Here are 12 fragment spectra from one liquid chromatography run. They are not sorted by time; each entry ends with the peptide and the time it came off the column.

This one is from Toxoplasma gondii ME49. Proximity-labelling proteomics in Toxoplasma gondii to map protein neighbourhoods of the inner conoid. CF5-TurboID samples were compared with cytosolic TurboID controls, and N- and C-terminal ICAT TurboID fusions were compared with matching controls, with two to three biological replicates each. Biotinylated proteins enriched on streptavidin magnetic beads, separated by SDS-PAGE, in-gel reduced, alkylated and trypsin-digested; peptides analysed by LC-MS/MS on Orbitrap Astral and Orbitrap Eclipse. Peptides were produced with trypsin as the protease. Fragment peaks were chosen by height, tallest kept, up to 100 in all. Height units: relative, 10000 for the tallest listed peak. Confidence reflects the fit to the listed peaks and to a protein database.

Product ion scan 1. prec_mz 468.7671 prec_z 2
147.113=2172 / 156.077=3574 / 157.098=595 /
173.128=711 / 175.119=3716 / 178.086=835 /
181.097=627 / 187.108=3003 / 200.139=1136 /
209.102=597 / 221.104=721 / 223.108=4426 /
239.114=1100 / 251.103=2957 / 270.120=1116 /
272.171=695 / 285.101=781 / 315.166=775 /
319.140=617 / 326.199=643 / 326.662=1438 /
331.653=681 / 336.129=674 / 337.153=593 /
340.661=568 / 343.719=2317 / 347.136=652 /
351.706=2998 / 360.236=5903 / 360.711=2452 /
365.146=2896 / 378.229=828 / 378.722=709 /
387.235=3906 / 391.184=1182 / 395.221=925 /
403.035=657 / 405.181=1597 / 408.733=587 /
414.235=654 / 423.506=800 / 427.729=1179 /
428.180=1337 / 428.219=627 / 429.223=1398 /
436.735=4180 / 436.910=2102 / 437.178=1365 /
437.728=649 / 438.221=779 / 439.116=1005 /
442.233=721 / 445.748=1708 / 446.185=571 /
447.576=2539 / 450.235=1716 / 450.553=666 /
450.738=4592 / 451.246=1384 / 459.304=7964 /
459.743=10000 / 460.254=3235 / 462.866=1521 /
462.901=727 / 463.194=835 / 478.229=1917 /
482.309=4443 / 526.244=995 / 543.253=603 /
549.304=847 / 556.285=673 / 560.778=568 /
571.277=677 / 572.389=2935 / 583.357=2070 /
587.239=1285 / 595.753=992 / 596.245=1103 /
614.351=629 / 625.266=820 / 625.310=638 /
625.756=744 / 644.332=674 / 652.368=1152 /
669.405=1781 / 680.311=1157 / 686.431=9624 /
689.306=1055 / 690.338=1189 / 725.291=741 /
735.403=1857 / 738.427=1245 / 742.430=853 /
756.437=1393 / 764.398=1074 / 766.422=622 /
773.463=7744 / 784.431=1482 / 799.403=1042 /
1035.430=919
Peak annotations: y6 (686.431) | y4 (459.304) | y7 (773.463) | y3 (360.236) | a2 (223.108) | y7^2 (387.235) | y1 (175.119) | precursor-NH3^2 (460.254) | b2 (251.103) | y5 (572.389) | b3 (365.146) | y6^2 (343.719) | b4 (478.229) | y6-NH3 (669.405) | a4 (450.235) | y7-NH3 (756.437) | y7-H2O^2 (378.229) | internal-SNL (315.166) | y7-NH3^2 (378.722) | internal-SNLV (414.235) | b3-H2O (347.136) | a3 (337.153)
Suggested sequence: YSNLVGKR
Probability: 0.99
Recorded at 11.3 min

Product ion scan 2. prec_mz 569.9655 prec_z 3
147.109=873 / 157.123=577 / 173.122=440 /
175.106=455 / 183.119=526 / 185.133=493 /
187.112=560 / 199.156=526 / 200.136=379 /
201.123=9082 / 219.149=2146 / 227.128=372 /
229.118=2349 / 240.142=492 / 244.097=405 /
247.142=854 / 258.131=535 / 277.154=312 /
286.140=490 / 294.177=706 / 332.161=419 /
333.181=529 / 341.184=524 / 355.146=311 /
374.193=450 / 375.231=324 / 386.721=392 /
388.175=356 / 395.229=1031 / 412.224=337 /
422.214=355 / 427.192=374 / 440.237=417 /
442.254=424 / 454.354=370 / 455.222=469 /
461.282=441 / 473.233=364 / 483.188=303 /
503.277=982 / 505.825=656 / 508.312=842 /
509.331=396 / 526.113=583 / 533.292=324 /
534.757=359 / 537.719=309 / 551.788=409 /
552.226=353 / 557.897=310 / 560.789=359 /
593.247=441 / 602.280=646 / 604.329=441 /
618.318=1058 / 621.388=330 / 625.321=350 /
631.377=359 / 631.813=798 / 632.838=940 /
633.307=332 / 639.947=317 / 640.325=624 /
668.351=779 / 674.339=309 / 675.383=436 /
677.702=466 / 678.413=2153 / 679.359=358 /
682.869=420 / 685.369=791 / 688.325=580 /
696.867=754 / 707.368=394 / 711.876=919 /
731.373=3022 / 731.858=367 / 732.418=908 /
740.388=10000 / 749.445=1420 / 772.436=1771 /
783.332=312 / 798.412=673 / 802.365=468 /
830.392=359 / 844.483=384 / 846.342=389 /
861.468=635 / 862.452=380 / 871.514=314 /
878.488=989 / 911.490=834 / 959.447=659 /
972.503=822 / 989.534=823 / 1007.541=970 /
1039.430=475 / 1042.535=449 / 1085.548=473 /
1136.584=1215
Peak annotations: y14^2 (740.388) | a2 (201.123) | y14-H2O^2 (731.373) | b2 (229.118) | y6 (678.413) | y7 (749.445) | y10 (1136.584) | y3 (395.229) | y8 (878.488) | y9 (1007.541) | y11^2 (632.838) | y13^2 (711.876) | y7-NH3 (732.418) | y4 (508.312) | y9-H2O (989.534) | y12^2 (668.351) | y2 (294.177) | b9 (959.447) | y8-NH3 (861.468) | b3 (286.140) | b8 (830.392) | y5 (621.388) | y7^2 (375.231) | y2-NH3 (277.154)
Suggested sequence: DLGSAKEEEAGLITFK
Probability: 0.99
Recorded at 50.6 min

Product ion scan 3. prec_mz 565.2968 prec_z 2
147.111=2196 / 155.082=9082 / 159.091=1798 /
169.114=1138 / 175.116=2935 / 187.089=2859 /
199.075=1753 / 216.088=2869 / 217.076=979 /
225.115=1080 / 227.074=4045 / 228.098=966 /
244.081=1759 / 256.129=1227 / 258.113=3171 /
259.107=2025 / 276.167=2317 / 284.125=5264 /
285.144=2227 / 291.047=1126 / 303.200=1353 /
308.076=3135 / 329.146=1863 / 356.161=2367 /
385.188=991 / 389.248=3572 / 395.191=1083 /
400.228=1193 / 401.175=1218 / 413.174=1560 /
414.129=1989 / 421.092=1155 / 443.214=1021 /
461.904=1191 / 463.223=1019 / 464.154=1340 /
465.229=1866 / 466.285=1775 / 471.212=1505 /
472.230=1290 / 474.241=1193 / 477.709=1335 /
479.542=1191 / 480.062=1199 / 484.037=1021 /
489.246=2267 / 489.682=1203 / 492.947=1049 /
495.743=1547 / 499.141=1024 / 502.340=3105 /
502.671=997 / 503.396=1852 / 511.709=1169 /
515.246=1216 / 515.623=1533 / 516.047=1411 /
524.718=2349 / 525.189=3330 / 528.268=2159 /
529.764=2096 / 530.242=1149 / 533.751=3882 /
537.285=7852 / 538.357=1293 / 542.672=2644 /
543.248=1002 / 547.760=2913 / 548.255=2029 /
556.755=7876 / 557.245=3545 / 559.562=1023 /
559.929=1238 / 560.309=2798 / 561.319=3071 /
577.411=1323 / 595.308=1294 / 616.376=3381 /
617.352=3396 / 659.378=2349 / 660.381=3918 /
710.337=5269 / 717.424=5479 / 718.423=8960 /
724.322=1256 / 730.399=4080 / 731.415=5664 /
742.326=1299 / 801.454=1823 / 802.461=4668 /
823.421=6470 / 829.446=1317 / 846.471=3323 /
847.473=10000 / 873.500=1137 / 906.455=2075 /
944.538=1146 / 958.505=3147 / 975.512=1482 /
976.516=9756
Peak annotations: b2 (155.082) | y6 (717.424) | b3 (284.125) | y3 (389.248) | y5 (616.376) | y7 (846.471) | y4 (502.340) | y1 (175.116) | y2 (276.167) | y9-NH3^2 (528.268) | b4 (413.174) | y8 (975.512) | y7-NH3 (829.446) | b7-NH3 (724.322) | a3 (256.129)
Suggested sequence: GPEETNIITR
Probability: 0.99
Recorded at 25.3 min

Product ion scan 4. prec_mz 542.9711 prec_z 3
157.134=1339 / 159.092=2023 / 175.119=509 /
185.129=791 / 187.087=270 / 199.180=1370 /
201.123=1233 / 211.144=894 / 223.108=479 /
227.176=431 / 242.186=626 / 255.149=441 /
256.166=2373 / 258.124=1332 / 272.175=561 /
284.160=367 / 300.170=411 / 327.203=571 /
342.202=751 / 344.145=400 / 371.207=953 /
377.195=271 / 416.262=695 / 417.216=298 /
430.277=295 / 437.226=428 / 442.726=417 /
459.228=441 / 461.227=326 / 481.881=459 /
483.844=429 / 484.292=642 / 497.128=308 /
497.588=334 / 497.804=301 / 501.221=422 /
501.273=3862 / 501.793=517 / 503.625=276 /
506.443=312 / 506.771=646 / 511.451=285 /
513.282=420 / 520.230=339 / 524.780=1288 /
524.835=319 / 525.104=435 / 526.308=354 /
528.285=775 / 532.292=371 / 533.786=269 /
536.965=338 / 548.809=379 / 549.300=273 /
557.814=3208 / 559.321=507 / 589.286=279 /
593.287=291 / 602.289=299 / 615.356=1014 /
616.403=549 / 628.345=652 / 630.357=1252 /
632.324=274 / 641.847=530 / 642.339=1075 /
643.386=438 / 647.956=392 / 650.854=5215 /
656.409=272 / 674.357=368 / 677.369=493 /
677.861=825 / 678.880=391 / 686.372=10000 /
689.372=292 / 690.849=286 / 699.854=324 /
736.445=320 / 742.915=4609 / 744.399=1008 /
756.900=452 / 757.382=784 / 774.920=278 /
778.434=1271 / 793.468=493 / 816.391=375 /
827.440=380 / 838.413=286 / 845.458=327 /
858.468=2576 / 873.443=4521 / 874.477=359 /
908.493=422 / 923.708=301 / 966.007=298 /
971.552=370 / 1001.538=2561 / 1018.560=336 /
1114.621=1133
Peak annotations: y11^2 (686.372) | y10^2 (650.854) | y12^2 (742.915) | y7 (873.443) | y8^2 (501.273) | y9^2 (557.814) | y8 (1001.538) | b3 (256.166) | imm(W) (159.092) | internal-AL-CO (157.134) | internal-AW (258.124) | y13^2 (778.434) | y9 (1114.621) | y10-NH3^2 (642.339) | y5 (615.356) | y6 (744.399) | internal-LAW (371.207) | y11-NH3^2 (677.861) | internal-AL (185.129) | y3 (416.262) | internal-LAWL (484.292) | internal-LK (242.186) | b4 (327.203) | internal-WL-CO (272.175) | y10-H2O^2 (641.847) | y1 (175.119) | y11-H2O^2 (677.369) | y7^2 (437.226) | b5 (513.282) | internal-WL (300.170) | y9-H2O^2 (548.809) | y4-H2O (526.308) | precursor-H2O^3 (536.965) | b7-H2O (736.445) | y9-NH3^2 (549.300) | b10-NH3^2 (533.786)
Suggested sequence: AALAWLKEEAQQLR
Probability: 0.99
Recorded at 58.5 min

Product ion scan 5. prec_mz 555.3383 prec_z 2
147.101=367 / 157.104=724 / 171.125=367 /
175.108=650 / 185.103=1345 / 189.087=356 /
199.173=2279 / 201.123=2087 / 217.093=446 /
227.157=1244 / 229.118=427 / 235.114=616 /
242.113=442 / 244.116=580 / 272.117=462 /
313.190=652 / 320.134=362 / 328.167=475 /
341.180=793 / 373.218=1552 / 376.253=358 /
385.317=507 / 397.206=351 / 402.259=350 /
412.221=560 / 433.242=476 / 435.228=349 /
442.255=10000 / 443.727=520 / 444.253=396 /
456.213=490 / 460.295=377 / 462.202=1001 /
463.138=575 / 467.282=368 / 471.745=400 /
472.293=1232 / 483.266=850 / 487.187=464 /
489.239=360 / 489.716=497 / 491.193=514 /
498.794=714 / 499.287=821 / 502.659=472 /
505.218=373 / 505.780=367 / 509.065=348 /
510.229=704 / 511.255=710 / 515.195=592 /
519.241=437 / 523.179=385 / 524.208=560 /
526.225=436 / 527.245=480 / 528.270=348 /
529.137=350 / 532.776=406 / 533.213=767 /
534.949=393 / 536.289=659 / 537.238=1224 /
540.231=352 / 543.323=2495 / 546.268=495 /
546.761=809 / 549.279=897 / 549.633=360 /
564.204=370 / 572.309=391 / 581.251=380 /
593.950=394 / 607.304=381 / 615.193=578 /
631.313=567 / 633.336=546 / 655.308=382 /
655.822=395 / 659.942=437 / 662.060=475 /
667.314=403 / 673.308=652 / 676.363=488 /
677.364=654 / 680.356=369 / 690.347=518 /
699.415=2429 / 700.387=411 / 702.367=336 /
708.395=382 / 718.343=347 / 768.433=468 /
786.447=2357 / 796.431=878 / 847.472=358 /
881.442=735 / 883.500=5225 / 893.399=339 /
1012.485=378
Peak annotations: y9^2 (442.255) | y9 (883.500) | y5 (543.323) | y7 (699.415) | y8 (786.447) | y3 (373.218) | y4 (472.293) | internal-PSGV (341.180) | y10^2 (498.794) | y6-NH3^2 (313.190) | internal-PSGVA (412.221) | y9-H2O^2 (433.242) | y8-H2O (768.433) | internal-PSG (242.113)
Suggested sequence: LLPSGVAVPTR
Probability: 0.99
Recorded at 40.8 min

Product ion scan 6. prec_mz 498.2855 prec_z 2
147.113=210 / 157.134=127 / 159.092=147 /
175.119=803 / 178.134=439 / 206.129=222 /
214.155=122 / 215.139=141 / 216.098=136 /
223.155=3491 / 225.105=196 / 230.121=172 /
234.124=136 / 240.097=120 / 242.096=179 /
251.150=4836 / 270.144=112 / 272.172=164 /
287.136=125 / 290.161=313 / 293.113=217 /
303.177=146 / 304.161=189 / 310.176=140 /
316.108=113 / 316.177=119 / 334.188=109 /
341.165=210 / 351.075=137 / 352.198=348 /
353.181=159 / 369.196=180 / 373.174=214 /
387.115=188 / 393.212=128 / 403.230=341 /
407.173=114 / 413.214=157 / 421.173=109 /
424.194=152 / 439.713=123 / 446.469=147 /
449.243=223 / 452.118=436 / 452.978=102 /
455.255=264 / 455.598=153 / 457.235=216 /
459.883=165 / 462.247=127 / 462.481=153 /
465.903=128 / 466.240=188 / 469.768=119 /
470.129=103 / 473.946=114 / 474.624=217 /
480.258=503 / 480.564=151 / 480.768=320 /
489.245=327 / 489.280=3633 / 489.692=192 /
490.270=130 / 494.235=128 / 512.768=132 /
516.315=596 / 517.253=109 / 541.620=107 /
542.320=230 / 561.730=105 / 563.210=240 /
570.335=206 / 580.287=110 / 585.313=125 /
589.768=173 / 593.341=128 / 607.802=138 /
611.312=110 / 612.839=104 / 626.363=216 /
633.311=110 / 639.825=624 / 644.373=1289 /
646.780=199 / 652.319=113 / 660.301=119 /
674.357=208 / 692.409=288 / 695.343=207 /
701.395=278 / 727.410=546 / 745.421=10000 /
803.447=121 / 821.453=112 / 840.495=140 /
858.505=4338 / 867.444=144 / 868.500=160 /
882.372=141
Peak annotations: y6 (745.421) | b2 (251.150) | y7 (858.505) | precursor-H2O^2 (489.280) | a2 (223.155) | y5 (644.373) | y1 (175.119) | y4 (516.315) | y6-H2O (727.410) | b4 (480.258) | b3 (352.198) | y3 (403.230) | b6 (692.409) | y5-H2O (626.363) | y2 (304.161) | internal-LT (215.139) | y7-H2O (840.495) | b5 (593.341) | b4-H2O (462.247) | y2-NH3 (287.136) | b7-H2O (803.447) | b7 (821.453) | b3-H2O (334.188)
Suggested sequence: HLTQLVER
Probability: 0.99
Recorded at 16.1 min

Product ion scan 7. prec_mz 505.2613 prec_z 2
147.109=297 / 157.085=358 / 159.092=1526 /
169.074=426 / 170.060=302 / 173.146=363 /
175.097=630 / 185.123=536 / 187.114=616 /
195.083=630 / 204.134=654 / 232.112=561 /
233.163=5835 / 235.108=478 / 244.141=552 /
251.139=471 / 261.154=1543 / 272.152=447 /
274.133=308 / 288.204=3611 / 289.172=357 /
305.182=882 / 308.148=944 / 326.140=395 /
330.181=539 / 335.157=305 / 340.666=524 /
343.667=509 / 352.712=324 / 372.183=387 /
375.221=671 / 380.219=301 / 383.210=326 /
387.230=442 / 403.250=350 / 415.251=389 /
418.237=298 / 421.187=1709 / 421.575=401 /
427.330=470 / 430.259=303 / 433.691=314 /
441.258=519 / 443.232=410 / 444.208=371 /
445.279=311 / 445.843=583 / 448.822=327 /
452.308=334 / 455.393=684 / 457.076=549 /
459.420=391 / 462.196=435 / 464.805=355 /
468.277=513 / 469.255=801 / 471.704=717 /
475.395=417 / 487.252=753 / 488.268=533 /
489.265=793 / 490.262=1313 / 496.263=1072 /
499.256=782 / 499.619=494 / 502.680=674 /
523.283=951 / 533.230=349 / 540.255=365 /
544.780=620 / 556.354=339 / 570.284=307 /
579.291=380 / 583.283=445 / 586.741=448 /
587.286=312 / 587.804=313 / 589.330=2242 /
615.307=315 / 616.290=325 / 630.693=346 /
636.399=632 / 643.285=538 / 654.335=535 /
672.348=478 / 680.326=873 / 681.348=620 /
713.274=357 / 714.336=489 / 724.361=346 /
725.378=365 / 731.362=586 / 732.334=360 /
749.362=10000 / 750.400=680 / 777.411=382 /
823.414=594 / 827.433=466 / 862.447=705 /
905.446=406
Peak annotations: y6 (749.362) | a2 (233.163) | y2 (288.204) | y5 (589.330) | b3 (421.187) | y4 (490.262) | y7 (862.447) | y6-NH3 (732.334)
Suggested sequence: FIC[+57.0215]VSDLR
Probability: 0.99
Recorded at 43.2 min

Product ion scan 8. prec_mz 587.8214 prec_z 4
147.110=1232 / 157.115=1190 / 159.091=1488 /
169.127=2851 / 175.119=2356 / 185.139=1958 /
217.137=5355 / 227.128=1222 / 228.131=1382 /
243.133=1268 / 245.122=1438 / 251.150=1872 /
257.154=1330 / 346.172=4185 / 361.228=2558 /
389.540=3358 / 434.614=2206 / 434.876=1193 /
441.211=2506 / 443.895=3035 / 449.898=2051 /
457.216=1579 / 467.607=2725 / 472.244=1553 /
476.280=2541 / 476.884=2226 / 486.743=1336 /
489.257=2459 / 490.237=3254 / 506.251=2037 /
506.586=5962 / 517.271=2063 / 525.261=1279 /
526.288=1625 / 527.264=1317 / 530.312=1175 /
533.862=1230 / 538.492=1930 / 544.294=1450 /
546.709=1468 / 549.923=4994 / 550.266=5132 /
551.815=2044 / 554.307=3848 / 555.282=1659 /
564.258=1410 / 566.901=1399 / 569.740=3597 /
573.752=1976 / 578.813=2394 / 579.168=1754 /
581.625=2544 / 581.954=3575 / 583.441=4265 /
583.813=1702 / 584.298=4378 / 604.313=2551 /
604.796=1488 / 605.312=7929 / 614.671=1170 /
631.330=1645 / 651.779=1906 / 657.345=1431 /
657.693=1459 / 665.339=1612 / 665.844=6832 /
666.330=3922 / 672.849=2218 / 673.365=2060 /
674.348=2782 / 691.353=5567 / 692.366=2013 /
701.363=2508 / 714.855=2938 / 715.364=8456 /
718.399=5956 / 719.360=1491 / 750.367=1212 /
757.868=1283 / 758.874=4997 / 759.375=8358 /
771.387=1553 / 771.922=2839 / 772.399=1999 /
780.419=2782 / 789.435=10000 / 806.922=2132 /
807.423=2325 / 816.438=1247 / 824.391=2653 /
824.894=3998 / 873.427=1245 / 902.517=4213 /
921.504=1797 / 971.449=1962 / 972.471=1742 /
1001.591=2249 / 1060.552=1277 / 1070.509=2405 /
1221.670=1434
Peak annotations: y7 (789.435) | b13-NH3^2 (715.364) | y5 (605.312) | y6 (718.399) | b6 (691.353) | b11-NH3^2 (584.298) | y8 (902.517) | b4-NH3 (490.237) | b12^2 (674.348) | b14^2 (780.419) | b5 (604.313) | y6-NH3 (701.363) | b4-H2O (489.257) | b15-NH3^2 (807.423) | y9 (1001.591) | b12^3 (449.898) | y17^2 (921.504) | b11-H2O^2 (583.813) | b12-H2O^2 (665.339) | internal-HGYV (457.216) | b15^3 (544.294) | y11 (1221.670) | y17^3 (614.671)
Suggested sequence: QQLHPSVISHGYVLALEDTLK
Probability: 0.99
Recorded at 60.4 min

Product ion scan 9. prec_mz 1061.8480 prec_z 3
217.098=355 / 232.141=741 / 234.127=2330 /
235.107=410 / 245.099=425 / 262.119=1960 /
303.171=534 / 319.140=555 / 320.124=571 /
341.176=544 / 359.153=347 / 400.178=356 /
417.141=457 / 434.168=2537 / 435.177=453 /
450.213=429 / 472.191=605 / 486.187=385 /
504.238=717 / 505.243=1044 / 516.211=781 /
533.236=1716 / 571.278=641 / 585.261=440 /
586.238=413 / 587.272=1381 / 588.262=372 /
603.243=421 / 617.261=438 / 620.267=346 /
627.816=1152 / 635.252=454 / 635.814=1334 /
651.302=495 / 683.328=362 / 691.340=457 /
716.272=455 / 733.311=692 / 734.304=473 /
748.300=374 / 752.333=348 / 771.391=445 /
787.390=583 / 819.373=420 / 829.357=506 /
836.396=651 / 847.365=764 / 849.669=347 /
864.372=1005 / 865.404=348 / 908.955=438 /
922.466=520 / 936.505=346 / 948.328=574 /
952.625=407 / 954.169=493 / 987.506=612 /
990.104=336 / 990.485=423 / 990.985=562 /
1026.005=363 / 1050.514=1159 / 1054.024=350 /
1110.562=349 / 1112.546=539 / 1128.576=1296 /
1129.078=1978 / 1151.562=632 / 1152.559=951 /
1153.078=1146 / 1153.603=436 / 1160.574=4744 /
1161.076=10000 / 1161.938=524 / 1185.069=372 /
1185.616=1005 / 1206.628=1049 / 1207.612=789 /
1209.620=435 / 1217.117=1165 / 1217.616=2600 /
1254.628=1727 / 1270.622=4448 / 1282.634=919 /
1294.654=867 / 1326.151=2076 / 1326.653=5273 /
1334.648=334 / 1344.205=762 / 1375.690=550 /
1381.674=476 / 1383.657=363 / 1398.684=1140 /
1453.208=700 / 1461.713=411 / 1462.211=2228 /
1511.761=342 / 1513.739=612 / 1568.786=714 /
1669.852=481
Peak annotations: y22^2 13C (1161.076) | y25^2 13C (1326.653) | y22^2 (1160.574) | y12 (1270.622) | y23^2 13C (1217.616) | b4 (434.168) | a2 (234.127) | y25^2 (1326.151) | y22-CH4SO^2 13C (1129.078) | b2 (262.119) | b5 (533.236) | y5 (587.272) | y12^2 (635.814) | y22-CH4SO^2 (1128.576) | y23^2 (1217.117) | y13 (1398.684) | y12-CH4SO (1206.628) | a5 (505.243) | y24^2 (1282.634) | b5-NH3 (516.211) | b8-NH3 (847.365) | y2 (232.141) | y15 (1568.786) | y28-NH3^2 (1453.208) | y22-H2O^2 (1151.562) | y9 (987.506) | y7 (787.390) | internal-FGD (320.124) | y18^2 13C (990.985) | b3 (319.140) | y26^2 (1375.690) | b4-NH3 (417.141) | y17^2 (908.955) | y4 (450.213) | y18^2 (990.485) | b6-NH3 (603.243) | y28^2 (1461.713) | internal-AY (235.107) | y19^2 (1026.005) | y4-NH3^2 (217.098) | b6 (620.267) | y14 (1511.761)
Suggested sequence: NFGDVSMLPTAAYFTGLQPGESITVHM[+15.9949]AGR
Probability: 0.99
Recorded at 81.6 min

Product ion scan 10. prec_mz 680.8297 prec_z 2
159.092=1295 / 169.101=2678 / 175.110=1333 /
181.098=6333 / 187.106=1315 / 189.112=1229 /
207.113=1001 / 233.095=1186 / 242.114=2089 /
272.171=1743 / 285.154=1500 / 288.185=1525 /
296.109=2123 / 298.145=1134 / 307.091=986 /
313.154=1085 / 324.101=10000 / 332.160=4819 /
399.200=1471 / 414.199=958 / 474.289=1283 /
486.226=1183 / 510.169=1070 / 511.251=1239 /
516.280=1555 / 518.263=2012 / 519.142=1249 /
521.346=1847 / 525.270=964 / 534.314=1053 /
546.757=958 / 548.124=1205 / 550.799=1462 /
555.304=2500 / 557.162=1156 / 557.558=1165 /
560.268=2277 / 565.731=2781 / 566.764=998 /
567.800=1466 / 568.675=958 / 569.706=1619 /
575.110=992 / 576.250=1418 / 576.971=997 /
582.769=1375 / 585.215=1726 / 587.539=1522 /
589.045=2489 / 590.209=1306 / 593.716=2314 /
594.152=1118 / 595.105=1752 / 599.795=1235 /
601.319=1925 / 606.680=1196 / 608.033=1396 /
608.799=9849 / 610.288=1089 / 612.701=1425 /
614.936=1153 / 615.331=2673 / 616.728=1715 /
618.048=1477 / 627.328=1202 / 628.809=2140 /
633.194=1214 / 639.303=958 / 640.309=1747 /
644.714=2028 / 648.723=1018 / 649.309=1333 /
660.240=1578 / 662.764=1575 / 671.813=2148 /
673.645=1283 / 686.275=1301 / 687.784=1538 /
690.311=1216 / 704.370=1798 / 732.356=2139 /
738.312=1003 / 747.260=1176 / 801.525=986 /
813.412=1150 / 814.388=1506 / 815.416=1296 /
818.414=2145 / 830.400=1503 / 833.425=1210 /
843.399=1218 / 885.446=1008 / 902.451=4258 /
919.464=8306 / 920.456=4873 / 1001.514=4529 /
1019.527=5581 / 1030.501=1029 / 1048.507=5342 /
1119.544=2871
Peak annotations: y10^2 (608.799) | y7 (919.464) | y8 (1048.507) | y7-NH3 (902.451) | y9 (1119.544) | y9^2 (560.268) | precursor-H2O^2 (671.813) | y6 (818.414) | y11-NH3^2 (628.809) | b3 (242.114) | y5 (704.370) | a4 (285.154) | imm(W) (159.092) | y3 (474.289) | y10-H2O^2 (599.795) | b4 (313.154) | y8-H2O (1030.501)
Suggested sequence: SGPAETNTELWR
Probability: 0.99
Recorded at 35.2 min

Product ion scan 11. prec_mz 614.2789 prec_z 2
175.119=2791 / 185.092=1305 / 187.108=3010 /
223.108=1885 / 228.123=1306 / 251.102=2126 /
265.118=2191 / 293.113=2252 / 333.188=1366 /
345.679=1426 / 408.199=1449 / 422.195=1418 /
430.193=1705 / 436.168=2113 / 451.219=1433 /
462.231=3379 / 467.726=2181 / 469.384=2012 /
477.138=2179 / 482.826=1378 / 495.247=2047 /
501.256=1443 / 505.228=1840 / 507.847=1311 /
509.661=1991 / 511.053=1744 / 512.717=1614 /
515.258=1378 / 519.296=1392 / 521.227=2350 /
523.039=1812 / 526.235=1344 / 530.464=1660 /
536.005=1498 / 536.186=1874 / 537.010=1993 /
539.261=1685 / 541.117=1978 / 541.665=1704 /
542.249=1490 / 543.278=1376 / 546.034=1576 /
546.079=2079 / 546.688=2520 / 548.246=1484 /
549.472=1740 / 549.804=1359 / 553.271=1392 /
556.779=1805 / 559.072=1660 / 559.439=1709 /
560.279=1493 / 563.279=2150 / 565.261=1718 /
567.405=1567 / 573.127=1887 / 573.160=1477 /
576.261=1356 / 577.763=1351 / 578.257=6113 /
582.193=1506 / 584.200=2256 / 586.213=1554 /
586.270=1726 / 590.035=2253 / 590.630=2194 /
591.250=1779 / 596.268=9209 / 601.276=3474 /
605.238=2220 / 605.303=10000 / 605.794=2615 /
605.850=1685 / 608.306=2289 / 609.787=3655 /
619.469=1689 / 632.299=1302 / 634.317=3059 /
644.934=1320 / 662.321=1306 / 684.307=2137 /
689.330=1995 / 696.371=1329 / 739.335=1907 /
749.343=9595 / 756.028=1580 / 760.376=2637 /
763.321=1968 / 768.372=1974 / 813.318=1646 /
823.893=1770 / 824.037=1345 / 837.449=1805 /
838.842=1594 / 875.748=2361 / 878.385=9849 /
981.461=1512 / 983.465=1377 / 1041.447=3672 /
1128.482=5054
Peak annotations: y8 (878.385) | y7 (749.343) | y10 (1128.482) | y9 (1041.447) | y4 (462.231) | y6 (634.317) | b2 (187.108) | y1 (175.119) | y9^2 (521.227) | y5 (563.279) | y9-NH3^2 (512.717) | y3 (333.188)
Suggested sequence: VSYEDATEASR
Probability: 0.99
Recorded at 20.8 min

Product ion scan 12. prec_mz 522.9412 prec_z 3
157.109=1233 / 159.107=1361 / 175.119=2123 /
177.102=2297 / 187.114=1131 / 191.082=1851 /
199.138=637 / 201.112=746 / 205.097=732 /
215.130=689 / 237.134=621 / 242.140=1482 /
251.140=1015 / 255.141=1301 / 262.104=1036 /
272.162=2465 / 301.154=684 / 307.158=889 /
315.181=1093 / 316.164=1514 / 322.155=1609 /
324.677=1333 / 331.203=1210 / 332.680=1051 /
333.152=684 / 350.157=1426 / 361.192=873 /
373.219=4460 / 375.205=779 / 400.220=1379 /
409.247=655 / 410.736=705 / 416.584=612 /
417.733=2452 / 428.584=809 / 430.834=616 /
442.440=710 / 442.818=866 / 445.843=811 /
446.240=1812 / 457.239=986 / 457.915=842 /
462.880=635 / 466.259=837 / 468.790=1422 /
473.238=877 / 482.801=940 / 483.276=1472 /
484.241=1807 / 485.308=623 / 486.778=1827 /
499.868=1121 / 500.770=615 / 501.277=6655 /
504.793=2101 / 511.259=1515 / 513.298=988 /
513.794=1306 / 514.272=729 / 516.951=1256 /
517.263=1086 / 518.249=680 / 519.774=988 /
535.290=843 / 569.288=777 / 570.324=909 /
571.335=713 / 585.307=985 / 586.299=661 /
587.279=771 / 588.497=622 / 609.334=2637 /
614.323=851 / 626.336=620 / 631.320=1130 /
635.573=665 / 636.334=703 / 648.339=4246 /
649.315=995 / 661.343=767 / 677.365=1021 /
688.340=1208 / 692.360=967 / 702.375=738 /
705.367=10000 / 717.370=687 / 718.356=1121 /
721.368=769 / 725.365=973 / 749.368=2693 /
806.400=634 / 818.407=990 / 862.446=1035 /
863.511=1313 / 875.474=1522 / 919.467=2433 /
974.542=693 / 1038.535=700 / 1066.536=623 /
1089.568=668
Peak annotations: y6 (705.367) | y4 (501.277) | y3 (373.219) | b6 (749.368) | y11^2 (609.334) | b8 (919.467) | internal-GF-CO (177.102) | y1 (175.119) | internal-LGFQ (446.240) | a2 (322.155) | y8 (875.474) | y5-NH3^2 (316.164) | y4-H2O^2 (242.140) | internal-KDVG (400.220) | y5^2 (324.677) | y1-H2O (157.109) | y6-NH3 (688.340) | y3^2 (187.114) | y5-NH3 (631.320) | internal-WK (315.181) | precursor-NH3^3 (517.263) | b7 (862.446) | y4^2 (251.140) | internal-GLGF (375.205) | a6 (721.368) | y12^2 (702.375) | internal-GF (205.097) | a9 (1038.535) | y9 (974.542) | y10 (1089.568) | b9 (1066.536)
Suggested sequence: YWKDVGLGFQTPR
Probability: 0.99
Recorded at 48.1 min